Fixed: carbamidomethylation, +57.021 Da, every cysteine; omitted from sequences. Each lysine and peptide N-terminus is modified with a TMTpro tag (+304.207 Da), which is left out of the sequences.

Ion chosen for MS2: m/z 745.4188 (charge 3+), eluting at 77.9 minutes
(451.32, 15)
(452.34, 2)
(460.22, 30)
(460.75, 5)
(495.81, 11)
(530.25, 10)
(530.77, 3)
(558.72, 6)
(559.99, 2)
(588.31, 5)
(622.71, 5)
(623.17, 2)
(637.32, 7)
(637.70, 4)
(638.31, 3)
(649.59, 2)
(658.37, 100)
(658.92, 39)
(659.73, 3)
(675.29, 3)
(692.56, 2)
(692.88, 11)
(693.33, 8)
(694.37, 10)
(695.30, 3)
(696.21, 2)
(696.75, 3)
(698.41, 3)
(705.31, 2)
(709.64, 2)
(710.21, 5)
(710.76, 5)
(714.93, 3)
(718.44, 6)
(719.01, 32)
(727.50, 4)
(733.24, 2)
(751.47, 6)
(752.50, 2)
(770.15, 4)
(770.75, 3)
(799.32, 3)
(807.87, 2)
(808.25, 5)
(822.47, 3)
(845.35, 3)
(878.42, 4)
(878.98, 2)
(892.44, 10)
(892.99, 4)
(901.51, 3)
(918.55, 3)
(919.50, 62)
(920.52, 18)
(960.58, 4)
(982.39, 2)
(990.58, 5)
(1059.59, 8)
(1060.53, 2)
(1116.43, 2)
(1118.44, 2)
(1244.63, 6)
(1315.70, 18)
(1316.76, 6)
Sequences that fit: {"ELQGLDVGQAPAGGWK": 0.99}
Modifications: only the fixed ones; Precursor error: -0.3 ppm; Cleavages seen: 11 of 15; Source protein: Putative secreted protein (KY5_4588, A0A291QDM0); Protein positions: 377-392; Species: Streptomyces formicae; Order taken from the database: E1-Q3, G4-D6
Ion assignments: b10 2+ 658.37; y6 919.50; y6 2+ 460.22; b10 1315.70; y6 M+1 920.52; y1 451.32; y7 2+ 495.81; b7 2+ or b2-NH3 530.25; y3 694.37; b7 1059.59; y2 637.32; b10 M+1 1316.76; y4 751.47; b9 1244.63; y9 2+ 588.31; y7 990.58; b6 960.58; y5 822.47; b3 675.29; b7 M+1 1060.53; y8 2+ 559.99; y4 M+1 752.50; y1 M+1 452.34

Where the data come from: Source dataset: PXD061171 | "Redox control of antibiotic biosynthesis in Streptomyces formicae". The origin of the sample is Streptomyces formicae. The sample: material: whole-cell biomass; medium: SFM agar; time: 5 days growth. The proteins had been digested by trypsin. Instrument used: Orbitrap Eclipse. Fragmentation used: CID. Fragment tolerance: 0.5 m/z.